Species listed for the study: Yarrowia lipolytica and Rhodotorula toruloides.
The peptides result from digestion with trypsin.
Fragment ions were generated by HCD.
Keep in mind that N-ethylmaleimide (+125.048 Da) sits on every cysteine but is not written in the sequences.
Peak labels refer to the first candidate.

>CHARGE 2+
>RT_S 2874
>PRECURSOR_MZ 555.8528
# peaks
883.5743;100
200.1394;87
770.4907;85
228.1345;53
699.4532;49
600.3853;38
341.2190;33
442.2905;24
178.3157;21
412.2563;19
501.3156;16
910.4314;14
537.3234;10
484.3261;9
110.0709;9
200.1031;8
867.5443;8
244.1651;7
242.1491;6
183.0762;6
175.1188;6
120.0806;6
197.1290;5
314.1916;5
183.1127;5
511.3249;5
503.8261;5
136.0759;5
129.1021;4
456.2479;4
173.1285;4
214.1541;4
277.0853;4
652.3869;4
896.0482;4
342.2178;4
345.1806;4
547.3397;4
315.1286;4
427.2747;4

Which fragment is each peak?
244.1651 y2+ +PK; 501.3156 y4+ +TR; 600.3853 y5+ +V; 699.4532 y6+ +V; 770.4907 y7+ +A; 883.5743 y8+ +L; 442.2905 y8++; 228.1345 b2+ +NI; 341.2190 b3+ +L; 412.2563 b4+ +A; 511.3249 b5+ +V; 867.5443 b8+ +VTR; 129.1021 y1-H2O+; 200.1394 a2+; 547.3397 prec-NH3++

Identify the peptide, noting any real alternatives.
NILAVVTRPK
Match confidence: 0.99